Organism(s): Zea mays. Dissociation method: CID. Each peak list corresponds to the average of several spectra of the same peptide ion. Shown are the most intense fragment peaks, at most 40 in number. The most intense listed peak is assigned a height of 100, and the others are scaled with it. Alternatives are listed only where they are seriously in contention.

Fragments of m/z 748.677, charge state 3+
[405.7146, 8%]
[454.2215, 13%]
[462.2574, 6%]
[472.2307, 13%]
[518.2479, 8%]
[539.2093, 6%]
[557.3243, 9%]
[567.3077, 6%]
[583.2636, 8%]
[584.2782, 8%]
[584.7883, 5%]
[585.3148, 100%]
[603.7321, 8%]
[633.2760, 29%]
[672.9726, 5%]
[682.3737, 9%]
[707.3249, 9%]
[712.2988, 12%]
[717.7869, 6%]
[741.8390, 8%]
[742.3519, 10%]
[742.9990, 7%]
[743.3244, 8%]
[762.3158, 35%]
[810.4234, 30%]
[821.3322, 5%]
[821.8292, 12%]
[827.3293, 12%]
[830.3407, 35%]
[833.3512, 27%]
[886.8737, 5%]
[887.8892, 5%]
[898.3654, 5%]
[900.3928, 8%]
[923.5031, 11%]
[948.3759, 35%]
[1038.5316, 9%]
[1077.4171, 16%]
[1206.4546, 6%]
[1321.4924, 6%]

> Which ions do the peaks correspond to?
ion	m/z
b7^2	405.7146
b4-H2O	454.2215
b8^2	462.2574
b4	472.2307
y4	518.2479
y9^2	539.2093
a5	557.3243
b5-H2O	567.3077
internal-PQLDE	583.2636
b5	585.3148
y10^2	603.7321
y5	633.2760
b6	682.3737
internal-PQLDEE	712.2988
y12^2	717.7869
b13^2	741.8390
b13^2 M+1	742.3519
y6	762.3158
b7	810.4234
y14-H2O^2	821.3322
y14-NH3^2	821.8292
y14^2	830.3407
y7	833.3512
y15^2	886.8737
b8	923.5031
y8	948.3759
b9	1038.5316
y9	1077.4171
y10	1206.4546
y11	1321.4924

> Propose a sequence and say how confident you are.
KEDVLPQLDEEDAEDDEVR
Confidence in the match: 0.99
Lower-ranked matches: nothing close